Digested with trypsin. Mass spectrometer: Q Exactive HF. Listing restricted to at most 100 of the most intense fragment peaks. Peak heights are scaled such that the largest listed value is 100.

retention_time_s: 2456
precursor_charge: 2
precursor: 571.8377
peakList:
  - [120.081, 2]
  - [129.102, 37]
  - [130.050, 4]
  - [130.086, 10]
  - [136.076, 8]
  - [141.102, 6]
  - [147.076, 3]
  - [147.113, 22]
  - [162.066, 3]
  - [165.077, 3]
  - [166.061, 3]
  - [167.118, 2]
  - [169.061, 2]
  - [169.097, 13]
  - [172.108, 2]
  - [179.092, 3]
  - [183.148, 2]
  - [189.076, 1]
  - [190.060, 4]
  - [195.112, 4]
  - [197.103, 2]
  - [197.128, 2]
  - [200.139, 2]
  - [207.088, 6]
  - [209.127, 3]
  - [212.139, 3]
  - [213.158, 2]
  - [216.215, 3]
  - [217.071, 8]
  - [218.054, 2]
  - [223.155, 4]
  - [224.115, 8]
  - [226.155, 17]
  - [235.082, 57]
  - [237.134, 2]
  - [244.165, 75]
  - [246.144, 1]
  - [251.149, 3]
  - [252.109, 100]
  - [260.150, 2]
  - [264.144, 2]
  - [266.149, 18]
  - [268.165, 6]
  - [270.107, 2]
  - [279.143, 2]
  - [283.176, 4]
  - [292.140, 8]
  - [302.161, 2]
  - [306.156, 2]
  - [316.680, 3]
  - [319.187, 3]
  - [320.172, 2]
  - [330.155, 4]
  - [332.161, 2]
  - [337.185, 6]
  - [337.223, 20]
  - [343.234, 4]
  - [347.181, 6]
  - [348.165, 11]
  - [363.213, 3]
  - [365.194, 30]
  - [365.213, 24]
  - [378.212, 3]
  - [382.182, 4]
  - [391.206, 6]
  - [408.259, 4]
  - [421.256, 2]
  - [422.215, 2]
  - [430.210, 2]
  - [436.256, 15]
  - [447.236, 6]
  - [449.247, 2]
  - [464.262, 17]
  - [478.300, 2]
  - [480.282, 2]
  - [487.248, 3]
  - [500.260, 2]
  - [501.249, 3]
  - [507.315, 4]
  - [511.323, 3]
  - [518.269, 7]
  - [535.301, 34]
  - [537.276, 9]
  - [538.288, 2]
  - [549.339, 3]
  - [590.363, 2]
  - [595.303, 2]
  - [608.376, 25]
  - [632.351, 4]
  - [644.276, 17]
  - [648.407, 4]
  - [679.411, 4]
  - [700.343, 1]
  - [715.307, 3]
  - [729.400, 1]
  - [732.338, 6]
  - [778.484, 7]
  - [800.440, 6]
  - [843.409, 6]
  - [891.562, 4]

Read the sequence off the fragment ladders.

The precursor ion (m/z 571.8377, charge 2+) has a neutral mass of 1141.661 Da.

y series, read from the C-terminus, beginning at water plus a proton (19.018):
y1 147.113: +128.095 = K
y2 244.165: +97.052 = P
y3 343.234: +99.069 = V
y5 511.323: +168.089 = a gap consistent with A + P
y6 608.376: +97.053 = P
y7 679.411: +71.035 = A
y8 778.484: +99.073 = V
y9 891.562: +113.078 = L/I
The gap from the last y ion to the whole peptide (MH+) is 251.11, which corresponds to a gap consistent with H + N

Reading from the N-terminal end, the b series starts at a proton (1.007):
b2 252.109: +251.102 = a gap consistent with H + N
b3 365.194: +113.085 = L/I
b4 464.262: +99.068 = V
b5 535.301: +71.039 = A
b6 632.351: +97.050 = P
b7 729.400: +97.049 = P
b8 800.440: +71.040 = A
Delta mass, final b ion to full peptide (MH+ minus water): 324.22 = an unread stretch

Partial sequence: [gap 251.102]LVAPPAVPK. Mass does not tell L from I, so L stands for either.

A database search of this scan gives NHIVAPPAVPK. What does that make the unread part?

251.102 = NH (calculated 251.102)
Its calculated mass is 1141.661 Da, and the precursor gives 1141.661.

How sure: firm, 99%
Interpreted peaks: 129.102 = y1-H2O; 130.086 = y1-NH3; 141.102 = internal AP-CO; 147.113 = y1; 167.118 = internal PP-CO; 169.097 = internal AP; 195.112 = internal PP; 197.128 = internal VP; 213.158 = internal IV; 223.155 = internal HI-CO; 224.115 = a2; 226.155 = y2-H2O; 235.082 = b2-NH3; 244.165 = y2; 251.149 = internal HI; 252.109 = b2; 266.149 = internal APP; 268.165 = internal VAP; 316.680 = b6(2+); 337.185 = internal APPA; 343.234 = y3; 347.181 = b3-H2O; 348.165 = b3-NH3; 365.194 = b3; 421.256 = internal HIVA; 447.236 = b4-NH3; 464.262 = b4; 511.323 = y5; 518.269 = b5-NH3; 535.301 = b5; 608.376 = y6; 632.351 = b6; 679.411 = y7; 729.400 = b7; 778.484 = y8; 800.440 = b8; 891.562 = y9